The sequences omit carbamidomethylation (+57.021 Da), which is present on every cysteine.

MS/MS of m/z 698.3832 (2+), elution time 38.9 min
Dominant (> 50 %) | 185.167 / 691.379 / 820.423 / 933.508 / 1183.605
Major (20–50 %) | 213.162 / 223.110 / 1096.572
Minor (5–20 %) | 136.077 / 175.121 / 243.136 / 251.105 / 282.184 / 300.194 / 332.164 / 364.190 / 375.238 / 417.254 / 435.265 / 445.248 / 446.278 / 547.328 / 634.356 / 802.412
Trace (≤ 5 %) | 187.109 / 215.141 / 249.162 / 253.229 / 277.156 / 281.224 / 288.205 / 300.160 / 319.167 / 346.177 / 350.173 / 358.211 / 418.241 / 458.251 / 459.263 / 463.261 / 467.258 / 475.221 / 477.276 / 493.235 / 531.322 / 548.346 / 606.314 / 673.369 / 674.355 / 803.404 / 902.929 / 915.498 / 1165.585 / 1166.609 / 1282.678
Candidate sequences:
1) LVSYLEGSTASLR, probability 99%
Modified residues: none
Error: +8.1 ppm
Explained intensity: 95%
Bonds covered: 12 of 12
Source protein: Toll/interleukin-1 receptor domain-containing adapter protein (TIRAP, P58753)
Protein's organism: Homo sapiens
Residues the ladder does not order: none
Fragment ions:
- 175.12: y1
- 288.21: y2
- 375.24: y3
- 446.28: y4
- 547.33: y5
- 634.36: y6
- 691.38: y7
- 820.42: y8
- 933.51: y9
- 467.26: y9 2+
- 1096.57: y10
- 1183.61: y11
- 1282.68: y12
- 213.16: b2
- 300.19: b3
- 463.26: b4
- 358.21: y3-NH3
- 673.37: y7-H2O
- 674.36: y7-NH3
- 802.41: y8-H2O
- 803.40: y8-NH3
- 915.50: y9-H2O
- 458.25: y9-H2O 2+
- 1165.59: y11-H2O
- 282.18: b3-H2O
- 445.25: b4-H2O
- 185.17: a2
- 435.27: a4
- 187.11: internal VS
- 215.14: internal LE-CO
- 223.11: internal SY-CO
- 243.14: internal LE
- 249.16: internal YL-CO
- 251.11: internal SY
- 277.16: internal YL
- 300.16: internal LEG
- 332.16: internal VSY-H2O
- 346.18: internal SYL-H2O
- 350.17: internal VSY
- 364.19: internal SYL
- 493.24: internal SYLE
- 136.08: immonium Y

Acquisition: Organism: Homo sapiens. Fragment ions were generated by HCD.